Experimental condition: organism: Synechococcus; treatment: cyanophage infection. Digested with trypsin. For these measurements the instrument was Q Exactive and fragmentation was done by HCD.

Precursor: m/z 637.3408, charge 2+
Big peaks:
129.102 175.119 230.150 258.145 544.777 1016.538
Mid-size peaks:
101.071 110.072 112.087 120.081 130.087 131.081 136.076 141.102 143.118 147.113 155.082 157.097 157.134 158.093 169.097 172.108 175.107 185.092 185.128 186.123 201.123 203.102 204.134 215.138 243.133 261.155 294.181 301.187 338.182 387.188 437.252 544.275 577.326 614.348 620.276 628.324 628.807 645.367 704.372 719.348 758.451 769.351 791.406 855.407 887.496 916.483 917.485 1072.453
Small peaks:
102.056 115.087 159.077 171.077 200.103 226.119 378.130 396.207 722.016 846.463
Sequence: (cam)-TVEEINDLKR, moderate
Observed mass: 1272.667 Da
Peak annotations: imm. E 102.056, imm. R-NH3 112.087, a1 131.081, y1-NH3 158.093, b1 159.077, y1 175.119, a2 230.150, b2 258.145, b3 387.188, y5 645.367, y6 758.451, y7 887.496, y8 1016.538